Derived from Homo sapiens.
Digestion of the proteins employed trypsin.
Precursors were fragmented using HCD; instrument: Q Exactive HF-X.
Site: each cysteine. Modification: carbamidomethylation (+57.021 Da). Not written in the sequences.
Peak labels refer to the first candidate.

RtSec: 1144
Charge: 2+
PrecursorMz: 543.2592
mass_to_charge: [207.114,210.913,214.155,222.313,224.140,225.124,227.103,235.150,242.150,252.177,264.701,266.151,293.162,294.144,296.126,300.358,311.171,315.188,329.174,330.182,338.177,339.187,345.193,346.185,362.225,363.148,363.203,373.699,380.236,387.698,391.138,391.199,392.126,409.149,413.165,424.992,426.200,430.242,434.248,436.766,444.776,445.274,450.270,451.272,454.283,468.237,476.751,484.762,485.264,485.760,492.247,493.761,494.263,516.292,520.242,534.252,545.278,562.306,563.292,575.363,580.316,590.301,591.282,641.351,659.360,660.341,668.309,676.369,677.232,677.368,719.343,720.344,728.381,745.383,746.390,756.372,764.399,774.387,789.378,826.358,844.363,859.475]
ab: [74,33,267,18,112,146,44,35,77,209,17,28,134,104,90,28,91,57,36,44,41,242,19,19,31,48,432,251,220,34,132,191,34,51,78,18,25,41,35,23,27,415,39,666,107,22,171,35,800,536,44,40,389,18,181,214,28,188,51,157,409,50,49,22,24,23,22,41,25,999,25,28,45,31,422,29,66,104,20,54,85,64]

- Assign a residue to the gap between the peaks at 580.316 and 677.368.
  A residue mass of 97.053, that of proline (P), matches the observed gap of 97.052.

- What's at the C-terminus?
  Arginine, i.e. R.

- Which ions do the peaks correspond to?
  y2 +AR(+6.02) = 252.177; y3 +Q = 380.236; y4 +A = 451.272; y5 +E = 580.316; y6 +P = 677.368; y6²⁺ = 339.187; y7 +S(+79.97) = 844.363; b2 +QL = 242.150; b3 +S(+79.97) = 409.149; y2-NH3 = 235.150; y3-H2O = 362.225; y4-NH3 = 434.248; y5-H2O = 562.306; y5-NH3 = 563.292; y6-H2O = 659.360; y6-NH3 = 660.341; y6-H2O²⁺ = 330.182; y7-H3PO4 = 746.390; y7-H2O = 826.358; y7-H3PO4²⁺ = 373.699; y8-H3PO4 = 859.475; y8-H3PO4²⁺ = 430.242; b2-H2O = 224.140; b2-NH3 = 225.124; b3-H3PO4 = 311.171; b3-H2O = 391.138; b3-NH3 = 392.126; a2 = 214.155; precursor-H2O²⁺ = 534.252; internal PE = 227.103; internal PEAQ = 426.200

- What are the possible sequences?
  QLS(+79.97)PEAQAR(+6.02) - almost certain, 99%

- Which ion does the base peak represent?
  m/z 677.368, ion y6, the last 6 residues (PEAQAR), charge 1+.

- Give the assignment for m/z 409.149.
  What appears at m/z 409.149 is b3, namely the first 3 residues (QLS), charge 1+.

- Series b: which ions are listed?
  b2 and b3.

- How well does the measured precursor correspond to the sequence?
  From the calculated m/z, 543.2578, an error of +2.7 ppm follows.